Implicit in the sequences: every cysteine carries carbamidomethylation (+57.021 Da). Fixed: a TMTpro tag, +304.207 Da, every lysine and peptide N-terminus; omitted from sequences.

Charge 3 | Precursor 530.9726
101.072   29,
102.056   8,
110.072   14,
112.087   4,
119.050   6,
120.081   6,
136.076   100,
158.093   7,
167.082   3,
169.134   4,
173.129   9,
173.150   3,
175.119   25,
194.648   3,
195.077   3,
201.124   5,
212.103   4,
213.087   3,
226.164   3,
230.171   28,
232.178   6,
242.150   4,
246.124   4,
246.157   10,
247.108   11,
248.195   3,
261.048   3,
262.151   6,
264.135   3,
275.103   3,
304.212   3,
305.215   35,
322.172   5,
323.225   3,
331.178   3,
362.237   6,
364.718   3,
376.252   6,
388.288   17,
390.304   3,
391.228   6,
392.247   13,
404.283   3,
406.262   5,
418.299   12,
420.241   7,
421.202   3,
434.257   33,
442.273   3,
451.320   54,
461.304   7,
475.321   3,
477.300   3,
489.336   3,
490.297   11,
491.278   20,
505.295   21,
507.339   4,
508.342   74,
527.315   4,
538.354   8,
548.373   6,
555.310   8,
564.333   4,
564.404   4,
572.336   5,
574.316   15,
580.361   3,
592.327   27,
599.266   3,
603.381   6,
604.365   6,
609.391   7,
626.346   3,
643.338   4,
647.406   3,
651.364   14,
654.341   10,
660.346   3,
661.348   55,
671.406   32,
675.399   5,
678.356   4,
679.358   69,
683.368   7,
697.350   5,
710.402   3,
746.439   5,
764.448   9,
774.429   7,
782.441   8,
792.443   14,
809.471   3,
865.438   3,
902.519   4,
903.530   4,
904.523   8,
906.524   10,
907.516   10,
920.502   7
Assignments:
* 451.320 = y1
* 226.164 = y1^2+
* 508.342 = y2
* 671.406 = y3
* 434.257 = b1
* 505.295 = b2
* 592.327 = b3
* 679.358 = b4
* 792.443 = b5
* 920.502 = b6
* 782.441 = y4-NH3
* 574.316 = b3-H2O
* 661.348 = b4-H2O
* 774.429 = b5-H2O
* 406.262 = a1
* 477.300 = a2
* 564.333 = a3
* 651.364 = a4
* 764.448 = a5
* 173.129 = internal-SL-CO
* 201.124 = internal-SL
* 242.150 = internal-LQ
* 101.072 = immonium Q
* 102.056 = immonium E
* 136.076 = immonium Y
* 305.215 = cleaved tag
Candidate: EASSLQYGK, confident
Explained intensity: 59%
Bonds covered: 8 of 8
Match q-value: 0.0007
Stretches of unproven order: none

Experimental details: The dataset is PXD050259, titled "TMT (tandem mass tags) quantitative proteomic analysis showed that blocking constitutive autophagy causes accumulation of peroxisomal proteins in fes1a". Taxonomy: Arabidopsis thaliana. Sample conditions: material: seedlings; medium: MS solid medium. Digestion was done with trypsin. Note that the data were acquired on Q Exactive HF with HCD fragmentation.